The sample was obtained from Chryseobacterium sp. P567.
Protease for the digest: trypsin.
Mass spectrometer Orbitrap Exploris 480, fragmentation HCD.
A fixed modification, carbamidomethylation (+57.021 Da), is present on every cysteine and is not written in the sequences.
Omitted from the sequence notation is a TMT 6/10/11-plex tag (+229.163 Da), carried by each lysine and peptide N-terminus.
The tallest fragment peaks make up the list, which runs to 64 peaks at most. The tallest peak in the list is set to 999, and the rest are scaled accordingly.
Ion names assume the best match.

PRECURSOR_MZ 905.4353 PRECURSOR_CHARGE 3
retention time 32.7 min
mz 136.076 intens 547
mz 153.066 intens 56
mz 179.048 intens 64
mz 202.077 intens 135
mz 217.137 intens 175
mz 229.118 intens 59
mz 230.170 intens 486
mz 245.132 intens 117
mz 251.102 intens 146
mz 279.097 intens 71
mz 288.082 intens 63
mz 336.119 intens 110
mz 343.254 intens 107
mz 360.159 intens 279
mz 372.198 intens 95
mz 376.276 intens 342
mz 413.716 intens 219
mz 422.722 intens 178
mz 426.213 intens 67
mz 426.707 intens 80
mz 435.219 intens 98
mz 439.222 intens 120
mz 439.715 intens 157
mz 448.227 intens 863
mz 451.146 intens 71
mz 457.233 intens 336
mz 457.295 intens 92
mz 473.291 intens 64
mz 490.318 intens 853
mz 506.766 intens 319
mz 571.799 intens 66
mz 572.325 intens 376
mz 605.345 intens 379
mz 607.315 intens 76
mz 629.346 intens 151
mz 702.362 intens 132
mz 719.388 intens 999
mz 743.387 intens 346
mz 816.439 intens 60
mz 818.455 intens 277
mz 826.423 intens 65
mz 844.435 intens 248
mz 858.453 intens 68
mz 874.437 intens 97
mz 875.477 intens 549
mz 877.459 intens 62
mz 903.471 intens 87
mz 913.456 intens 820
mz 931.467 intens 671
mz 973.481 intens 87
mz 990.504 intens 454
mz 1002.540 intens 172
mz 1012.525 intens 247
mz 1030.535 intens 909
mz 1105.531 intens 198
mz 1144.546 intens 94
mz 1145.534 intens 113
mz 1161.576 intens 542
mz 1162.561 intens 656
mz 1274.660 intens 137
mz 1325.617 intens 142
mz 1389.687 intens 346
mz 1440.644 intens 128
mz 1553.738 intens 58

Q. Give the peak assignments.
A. 376.276 is y1 | 490.318 is y2 | 605.345 is y3 | 719.388 is y4 | 818.455 is y5 | 875.477 is y6 | 990.504 is y7 | 1105.531 is y8 | 1162.561 is y9 | 1325.617 is y10 | 1440.644 is y11 | 1553.738 is y12 | 343.254 is b1 | 457.295 is b2 | 572.325 is b3 | 629.346 is b4 | 743.387 is b5 | 844.435 is b6 | 931.467 is b7 | 1030.535 is b8 | 1161.576 is b9 | 1274.660 is b10 | 1389.687 is b11 | 473.291 is y2-NH3 | 702.362 is y4-NH3 | 858.453 is y6-NH3 | 973.481 is y7-NH3 | 1145.534 is y9-NH3 | 826.423 is b6-H2O | 913.456 is b7-H2O | 1012.525 is b8-H2O | 1144.546 is b9-NH3 | 816.439 is a6 | 903.471 is a7 | 1002.540 is a8 | 217.137 is int. ML-CO | 229.118 is int. LD | 245.132 is int. ML | 251.102 is int. DY-CO | 279.097 is int. DY | 288.082 is int. GDN(deam) | 336.119 is int. DYG | 360.159 is int. MLD | 451.146 is int. DYGD | 136.076 is imm Y | 230.170 is whole tag

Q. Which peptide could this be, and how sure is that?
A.
1) LNDGNTSVMLDYGDN(deam)GVNDNK, 99%

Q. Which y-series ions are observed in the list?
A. y1, y2, y3, y4, y5, y6, y7, y8, y9, y10, y11 and y12.